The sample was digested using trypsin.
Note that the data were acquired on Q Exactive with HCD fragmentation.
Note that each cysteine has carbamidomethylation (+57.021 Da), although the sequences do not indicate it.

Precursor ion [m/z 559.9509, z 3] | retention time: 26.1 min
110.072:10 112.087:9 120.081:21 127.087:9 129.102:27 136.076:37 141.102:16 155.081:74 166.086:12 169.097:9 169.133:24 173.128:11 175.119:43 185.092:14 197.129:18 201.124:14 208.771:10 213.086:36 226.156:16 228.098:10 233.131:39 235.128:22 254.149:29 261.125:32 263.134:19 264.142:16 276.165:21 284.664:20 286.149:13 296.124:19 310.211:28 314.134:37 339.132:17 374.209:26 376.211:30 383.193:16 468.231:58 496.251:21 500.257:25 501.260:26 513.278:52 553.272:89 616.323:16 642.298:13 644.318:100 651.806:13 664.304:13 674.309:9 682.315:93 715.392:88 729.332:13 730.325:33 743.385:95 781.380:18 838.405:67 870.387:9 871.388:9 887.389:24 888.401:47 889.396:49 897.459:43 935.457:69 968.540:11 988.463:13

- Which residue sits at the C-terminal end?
  Arginine, symbol R.

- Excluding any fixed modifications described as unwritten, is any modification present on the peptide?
  No, there is none to report.

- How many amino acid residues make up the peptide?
  Residue count: 15.

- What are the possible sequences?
  IRNEMVPGVEGGYTR
Assignment confidence: 0.99

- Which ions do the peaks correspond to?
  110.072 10 ?
112.087 9 imm R-NH3
120.081 21 ?
127.087 9 b2-NH3(2+)
129.102 27 ?
136.076 37 imm Y
141.102 16 ?
155.081 74 int. PG
166.086 12 ?
169.097 9 ?
169.133 24 int. VP-CO
173.128 11 ?
175.119 43 y1
185.092 14 ?
197.129 18 int. VP
201.124 14 ?
208.771 10 ?
213.086 36 ?
226.156 16 ?
228.098 10 ?
233.131 39 ?
235.128 22 ?
254.149 29 int. VPG
261.125 32 ?
263.134 19 ?
264.142 16 ?
276.165 21 y2
284.664 20 ?
286.149 13 ?
296.124 19 ?
310.211 28 ?
314.134 37 ?
339.132 17 ?
374.209 26 ?
376.211 30 ?
383.193 16 int. PGVE
468.231 58 y9(2+)
496.251 21 y4
500.257 25 ?
501.260 26 ?
513.278 52 b4
553.272 89 y5
616.323 16 a5
642.298 13 ?
644.318 100 b5
651.806 13 ?
664.304 13 y6-H2O
674.309 9 ?
682.315 93 y6
715.392 88 a6
729.332 13 ?
730.325 33 ?
743.385 95 b6
781.380 18 y7
838.405 67 y8
870.387 9 ?
871.388 9 ?
887.389 24 ?
888.401 47 ?
889.396 49 ?
897.459 43 b8
935.457 69 y9
968.540 11 ?
988.463 13 ?

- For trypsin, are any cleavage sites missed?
  The chain stayed uncut after R2, which makes 1.

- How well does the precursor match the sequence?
  Calculated m/z: 559.9508; error: +0.3 ppm.